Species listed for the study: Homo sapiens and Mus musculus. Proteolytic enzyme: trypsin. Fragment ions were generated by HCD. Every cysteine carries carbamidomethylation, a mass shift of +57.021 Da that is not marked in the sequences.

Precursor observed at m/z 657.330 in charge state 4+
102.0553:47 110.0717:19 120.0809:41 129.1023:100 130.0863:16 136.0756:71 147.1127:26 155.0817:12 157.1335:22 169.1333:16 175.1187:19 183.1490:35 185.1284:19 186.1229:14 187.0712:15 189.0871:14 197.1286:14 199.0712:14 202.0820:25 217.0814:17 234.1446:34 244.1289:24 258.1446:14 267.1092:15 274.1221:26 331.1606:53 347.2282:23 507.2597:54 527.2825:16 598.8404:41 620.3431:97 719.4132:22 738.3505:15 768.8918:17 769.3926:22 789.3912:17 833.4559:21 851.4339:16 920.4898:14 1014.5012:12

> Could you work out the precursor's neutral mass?
By the relation M = (m/z − 1.00728) × 4, M is 2625.291 Da.

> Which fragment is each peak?
102.0553 imm E
129.1023 y1-H2O
130.0863 y1-NH3
136.0756 imm Y
147.1127 y1
169.1333 PV-CO internal
189.0871 SE-CO internal
197.1286 PV internal
199.0712 SE-H2O internal
202.0820 SN internal
217.0814 SE internal
234.1446 y2
274.1221 LC internal
331.1606 b3
347.2282 y3
507.2597 y4
527.2825 b5
620.3431 y5
719.4132 y6
789.3912 b14++
833.4559 y7
920.4898 y8

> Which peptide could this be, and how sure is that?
{"KSDPVVSYRETVSEESNVLCLSK": 0.99}

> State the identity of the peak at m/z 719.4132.
It is y6 at m/z 719.4132: the last 6 residues (VLCLSK), charge 1+.

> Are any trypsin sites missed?
It contains 2, located after K1 and R9.